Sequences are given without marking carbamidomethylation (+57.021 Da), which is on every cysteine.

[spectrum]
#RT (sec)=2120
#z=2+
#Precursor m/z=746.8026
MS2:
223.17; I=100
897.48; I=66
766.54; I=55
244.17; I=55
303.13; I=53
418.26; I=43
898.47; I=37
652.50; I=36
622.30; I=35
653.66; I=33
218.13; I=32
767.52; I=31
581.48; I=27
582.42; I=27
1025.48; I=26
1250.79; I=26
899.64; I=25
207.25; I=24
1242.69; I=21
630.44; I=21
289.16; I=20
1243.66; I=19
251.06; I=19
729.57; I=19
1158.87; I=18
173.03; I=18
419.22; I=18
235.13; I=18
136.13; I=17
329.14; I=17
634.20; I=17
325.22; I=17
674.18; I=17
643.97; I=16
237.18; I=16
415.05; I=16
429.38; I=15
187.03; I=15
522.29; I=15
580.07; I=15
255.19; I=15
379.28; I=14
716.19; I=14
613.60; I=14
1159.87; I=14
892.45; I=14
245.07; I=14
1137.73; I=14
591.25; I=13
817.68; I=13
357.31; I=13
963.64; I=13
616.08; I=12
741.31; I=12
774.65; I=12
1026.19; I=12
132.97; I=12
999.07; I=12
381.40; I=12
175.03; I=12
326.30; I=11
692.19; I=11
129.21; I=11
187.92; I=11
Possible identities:
1) SYGCQMNAYDAGR (99%)
PTMs: only the fixed ones | Calculated mass: 1491.5871 Da | Error: +2.4 ppm | Intensity explained: 40% | Backbone bonds with an ion: 9 of 12 | Protein: tRNA-2-methylthio-N(6)-dimethylallyladenosine synthase (miaB, A9VYZ9) | Position in protein: 8-20 | Species: Methylorubrum extorquens | Observed mass: 1491.591 Da | Order not shown by the fragments: S1-Y2, G3-C4, A11-G12
Interpreted peaks: 136.13: immonium Y; 175.03: y1; 223.17: a2; 251.06: b2; 303.13: y3; 418.26: y4; 581.48: y5; 652.50: y6; 766.54: y7; 767.52: y7 iso1; 897.48: y8; 898.47: y8 iso1; 1025.48: y9; 1242.69: y11; 1243.66: y11 iso1

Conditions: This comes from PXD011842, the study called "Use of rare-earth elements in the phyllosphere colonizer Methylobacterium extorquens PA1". The sample analysed here came from Methylorubrum extorquens PA1. The sample: strain: PA1; material: bacterial cells. The peptides result from digestion with trypsin. Spectra were acquired by HCD fragmentation; the instrument was Orbitrap Fusion. MS2 resolution: low (0.5 m/z tolerance).